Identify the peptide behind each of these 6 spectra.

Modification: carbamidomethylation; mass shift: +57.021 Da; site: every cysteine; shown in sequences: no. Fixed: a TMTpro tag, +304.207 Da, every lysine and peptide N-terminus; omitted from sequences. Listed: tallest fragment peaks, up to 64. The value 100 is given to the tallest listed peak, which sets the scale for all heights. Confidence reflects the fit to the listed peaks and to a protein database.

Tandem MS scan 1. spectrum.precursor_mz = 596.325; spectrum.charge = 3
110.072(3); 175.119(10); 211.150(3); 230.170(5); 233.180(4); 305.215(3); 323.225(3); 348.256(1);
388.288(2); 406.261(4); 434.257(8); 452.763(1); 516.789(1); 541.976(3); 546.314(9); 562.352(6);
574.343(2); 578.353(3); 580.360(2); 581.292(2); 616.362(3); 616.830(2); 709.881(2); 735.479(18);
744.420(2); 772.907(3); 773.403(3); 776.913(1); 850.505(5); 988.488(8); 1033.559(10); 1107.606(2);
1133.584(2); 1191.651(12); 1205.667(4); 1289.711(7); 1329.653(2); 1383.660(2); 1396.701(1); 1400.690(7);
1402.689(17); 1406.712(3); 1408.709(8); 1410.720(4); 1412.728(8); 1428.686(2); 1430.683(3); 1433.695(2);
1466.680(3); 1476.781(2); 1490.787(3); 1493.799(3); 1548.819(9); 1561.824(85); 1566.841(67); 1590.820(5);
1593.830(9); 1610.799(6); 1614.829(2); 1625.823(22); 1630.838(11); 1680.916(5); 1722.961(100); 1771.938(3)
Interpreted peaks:
175.12  y(1) +R
735.48  y(3) +QK
850.51  y(4) +D
1107.61  y(6) +QE
434.26  b(1) +E
581.29  b(2) +M(ox)
1289.71  y(8)-64
616.36  b(3)-64
744.42  b(4)-64
988.49  b(6)-64
406.26  a(1)
305.22  tag ion
Best candidate: EM(ox)VQEDQKR
Conf.: 0.90
Runners-up: none close
Protein: ADP-ribosylation factor-binding protein GGA1 isoform X1 (GGA1, A0A9F2N358); Protein positions: 199-207

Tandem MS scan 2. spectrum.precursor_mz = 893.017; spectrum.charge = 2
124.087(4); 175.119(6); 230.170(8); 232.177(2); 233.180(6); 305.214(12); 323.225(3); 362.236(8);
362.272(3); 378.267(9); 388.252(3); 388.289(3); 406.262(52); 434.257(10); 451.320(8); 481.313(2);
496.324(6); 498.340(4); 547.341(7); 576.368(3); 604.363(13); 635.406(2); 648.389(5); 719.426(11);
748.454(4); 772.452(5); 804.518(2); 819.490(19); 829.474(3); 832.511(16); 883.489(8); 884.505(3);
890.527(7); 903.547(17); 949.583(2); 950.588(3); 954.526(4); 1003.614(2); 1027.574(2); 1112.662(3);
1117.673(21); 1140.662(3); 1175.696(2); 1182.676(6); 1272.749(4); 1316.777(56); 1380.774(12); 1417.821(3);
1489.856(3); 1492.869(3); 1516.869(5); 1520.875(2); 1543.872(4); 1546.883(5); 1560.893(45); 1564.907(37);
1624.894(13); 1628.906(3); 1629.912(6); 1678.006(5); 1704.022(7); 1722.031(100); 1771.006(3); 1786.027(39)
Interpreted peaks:
175.12  y(1) +R
498.34  y(4) +PLI
406.26  b(1) +T
604.36  b(3) +PT
772.45  b(5) +PA
829.47  b(6) +G
1027.57  b(8) +PT
1140.66  b(9) +I
481.31  y(4)-17
949.58  y(9)-64
1117.67  y(11)-64
378.27  a(1)
576.37  a(3)
1112.66  a(9)
884.51  precursor-17(2+)
305.21  tag ion
Best candidate: TPTPAGPTIM(ox)PLIR
Conf.: 0.99
Runners-up: none close
Protein: Protein quaking isoform X1 (QKI, A0A9F2QX03); Protein positions: 242-255

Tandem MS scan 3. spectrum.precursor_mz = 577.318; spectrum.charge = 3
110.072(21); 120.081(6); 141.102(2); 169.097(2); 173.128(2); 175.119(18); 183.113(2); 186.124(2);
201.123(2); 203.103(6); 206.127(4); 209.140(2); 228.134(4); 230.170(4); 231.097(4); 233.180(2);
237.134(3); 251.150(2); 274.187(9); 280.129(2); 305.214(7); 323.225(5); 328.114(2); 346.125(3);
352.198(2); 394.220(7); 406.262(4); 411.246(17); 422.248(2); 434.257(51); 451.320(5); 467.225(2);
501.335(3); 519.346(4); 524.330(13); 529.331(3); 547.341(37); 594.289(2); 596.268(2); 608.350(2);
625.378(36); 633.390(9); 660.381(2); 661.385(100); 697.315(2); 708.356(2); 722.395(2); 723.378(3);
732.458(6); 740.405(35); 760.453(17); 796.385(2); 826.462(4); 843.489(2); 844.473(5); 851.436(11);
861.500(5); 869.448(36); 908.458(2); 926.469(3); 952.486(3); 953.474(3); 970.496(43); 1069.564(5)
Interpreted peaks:
175.12  y(1) +R
274.19  y(2) +V
411.25  y(3) +H
206.13  y(3)(2+)
524.33  y(4) +L
625.38  y(5) +T
740.41  y(6) +D
869.45  y(7) +E
970.50  y(8) +T
1069.56  y(9) +V
434.26  b(1) +E
547.34  b(2) +L
661.39  b(3) +N
760.45  b(4) +V
861.50  b(5) +T
394.22  y(3)-17
608.35  y(5)-17
722.40  y(6)-18
723.38  y(6)-17
851.44  y(7)-18
952.49  y(8)-18
953.47  y(8)-17
529.33  b(2)-18
843.49  b(5)-18
844.47  b(5)-17
406.26  a(1)
519.35  a(2)
633.39  a(3)
732.46  a(4)
173.13  internal VT-28
183.11  internal VT-18
201.12  internal VT
203.10  internal TE-28
209.14  internal HV-28
228.13  internal LN
231.10  internal TE
237.13  internal HV
251.15  internal LH
328.11  internal TED-18
346.13  internal TED
352.20  internal TLH
467.23  internal DTLH
110.07  imm. H
305.21  tag ion
Best candidate: ELNVTEDTLHVR
Conf.: 0.99
Runners-up: none close
Protein: L antigen family member 3 (LAGE3, A0A9F5MT47); Protein positions: 43-54

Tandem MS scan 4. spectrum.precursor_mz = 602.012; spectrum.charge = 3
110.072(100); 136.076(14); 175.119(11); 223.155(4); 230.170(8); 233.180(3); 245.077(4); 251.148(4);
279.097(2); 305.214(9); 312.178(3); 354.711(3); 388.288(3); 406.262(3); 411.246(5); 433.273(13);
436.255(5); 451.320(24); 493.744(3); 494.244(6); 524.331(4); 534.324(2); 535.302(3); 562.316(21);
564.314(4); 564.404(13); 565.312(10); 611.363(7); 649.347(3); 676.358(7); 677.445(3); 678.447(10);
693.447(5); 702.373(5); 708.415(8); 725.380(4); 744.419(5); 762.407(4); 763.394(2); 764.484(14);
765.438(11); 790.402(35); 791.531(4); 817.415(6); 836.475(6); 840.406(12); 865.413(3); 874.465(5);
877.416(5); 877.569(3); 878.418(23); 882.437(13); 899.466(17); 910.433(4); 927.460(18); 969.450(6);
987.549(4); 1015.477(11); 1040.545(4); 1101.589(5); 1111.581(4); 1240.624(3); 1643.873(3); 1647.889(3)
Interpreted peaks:
451.32  y(1) +K
564.40  y(2) +I
693.45  y(3) +E
764.48  y(4) +A
877.57  y(5) +L
433.27  b(1) +Q
562.32  b(2) +E
676.36  b(3) +N
790.40  b(4) +N
927.46  b(5) +H
1040.55  b(6) +L
1111.58  b(7) +A
1240.62  b(8) +E
910.43  b(5)-17
534.32  a(2)
762.41  a(4)
899.47  a(5)
110.07  imm. H
305.21  tag ion
Best candidate: QENNHLAEIK
Conf.: 0.99
Runners-up: none close
Protein: Rho-associated protein kinase 2-like (LOC103065147, A0A9F2RE07); Protein positions: 94-103

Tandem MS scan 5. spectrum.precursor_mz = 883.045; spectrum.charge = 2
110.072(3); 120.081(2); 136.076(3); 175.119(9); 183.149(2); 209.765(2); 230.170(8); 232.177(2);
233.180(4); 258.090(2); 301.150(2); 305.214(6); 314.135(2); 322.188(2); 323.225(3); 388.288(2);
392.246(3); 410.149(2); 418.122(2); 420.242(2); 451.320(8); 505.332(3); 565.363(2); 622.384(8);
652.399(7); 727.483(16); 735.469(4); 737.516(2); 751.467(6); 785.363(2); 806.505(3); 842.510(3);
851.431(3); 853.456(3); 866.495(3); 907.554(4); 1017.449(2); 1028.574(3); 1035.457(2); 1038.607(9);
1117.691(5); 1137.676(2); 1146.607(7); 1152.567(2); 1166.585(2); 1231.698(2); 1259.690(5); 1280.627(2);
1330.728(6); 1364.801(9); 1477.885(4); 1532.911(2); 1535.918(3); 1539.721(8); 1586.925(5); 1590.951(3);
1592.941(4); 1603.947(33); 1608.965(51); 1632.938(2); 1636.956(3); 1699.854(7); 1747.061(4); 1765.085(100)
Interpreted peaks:
175.12  y(1) +R
727.48  y(6)
842.51  y(7) +D
1028.57  y(9) +GE
737.52  b(1) +K
1038.61  b(4) +GED
1137.68  b(5) +V
1364.80  b(7) +LN
1477.89  b(8) +I
1765.09  precursor
305.21  tag ion
Best candidate: KGEDVLNIIR
Conf.: 0.90
Runners-up: none close
Protein: Methionine--tRNA ligase, cytoplasmic (MARS, A0A9F2PLK3); Protein positions: 158-167

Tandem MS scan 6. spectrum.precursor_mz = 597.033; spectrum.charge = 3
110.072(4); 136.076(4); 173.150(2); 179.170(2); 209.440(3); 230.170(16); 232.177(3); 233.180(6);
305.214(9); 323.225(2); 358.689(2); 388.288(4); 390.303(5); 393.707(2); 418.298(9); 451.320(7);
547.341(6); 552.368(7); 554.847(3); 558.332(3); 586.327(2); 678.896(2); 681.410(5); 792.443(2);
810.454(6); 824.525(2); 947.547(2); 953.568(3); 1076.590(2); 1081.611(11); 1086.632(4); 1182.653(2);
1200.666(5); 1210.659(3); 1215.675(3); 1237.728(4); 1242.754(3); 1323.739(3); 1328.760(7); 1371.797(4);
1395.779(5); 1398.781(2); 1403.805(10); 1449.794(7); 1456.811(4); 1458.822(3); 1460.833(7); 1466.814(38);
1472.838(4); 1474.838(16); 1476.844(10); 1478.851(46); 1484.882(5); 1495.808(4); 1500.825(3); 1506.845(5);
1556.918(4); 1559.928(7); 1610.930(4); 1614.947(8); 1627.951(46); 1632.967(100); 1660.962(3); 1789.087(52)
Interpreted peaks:
451.32  y(1) +K
552.37  y(2) +T
681.41  y(3) +E
810.45  y(4) +E
1242.75  y(5) +K
1371.80  y(6) +E
418.30  b(1) +L
547.34  b(2) +E
554.85  b(4)(2+) +KE
1237.73  b(5) +E
792.44  y(4)-18
390.30  a(1)
1789.09  precursor
305.21  tag ion
Best candidate: LEKEETK
Conf.: 0.90
Runners-up: none close

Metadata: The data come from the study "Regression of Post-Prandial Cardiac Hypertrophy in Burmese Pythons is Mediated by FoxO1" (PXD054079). Sample origin: Python bivittatus. Proteolysis was carried out with trypsin. The instrument was Q Exactive HF-X. The software merged each recognised isotope cluster into one peak at charge 1.